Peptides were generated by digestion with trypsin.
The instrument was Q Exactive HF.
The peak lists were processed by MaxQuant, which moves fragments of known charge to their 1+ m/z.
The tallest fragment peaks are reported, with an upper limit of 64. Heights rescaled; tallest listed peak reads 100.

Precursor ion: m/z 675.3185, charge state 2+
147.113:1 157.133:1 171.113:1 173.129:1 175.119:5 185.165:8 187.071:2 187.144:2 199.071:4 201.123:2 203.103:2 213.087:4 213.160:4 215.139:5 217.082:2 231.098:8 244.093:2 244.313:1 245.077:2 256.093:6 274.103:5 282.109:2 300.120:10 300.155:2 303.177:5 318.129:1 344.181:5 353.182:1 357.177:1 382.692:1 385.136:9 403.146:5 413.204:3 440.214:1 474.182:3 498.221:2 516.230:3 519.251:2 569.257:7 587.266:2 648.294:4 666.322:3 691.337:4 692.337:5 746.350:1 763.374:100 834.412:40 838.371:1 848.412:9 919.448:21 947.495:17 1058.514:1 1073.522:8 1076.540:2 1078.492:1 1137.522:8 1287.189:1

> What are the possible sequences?
GDTELAPSFEQR
Conf.: high

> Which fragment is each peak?
* 175.119 = y1
* 199.071 = internal-DT-18
* 203.103 = internal-TE-28
* 213.087 = internal-TE-18
* 217.082 = internal-DT
* 231.098 = internal-TE
* 256.093 = b3-18
* 274.103 = b3
* 303.177 = y2
* 344.181 = internal-TEL
* 385.136 = b4-18
* 403.146 = b4
* 498.221 = b5-18
* 516.230 = b5
* 569.257 = b6-18
* 587.266 = b6
* 666.322 = y5
* 746.350 = y6-17
* 763.374 = y6
* 834.412 = y7
* 947.495 = y8
* 1076.540 = y9

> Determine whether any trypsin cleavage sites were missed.
No.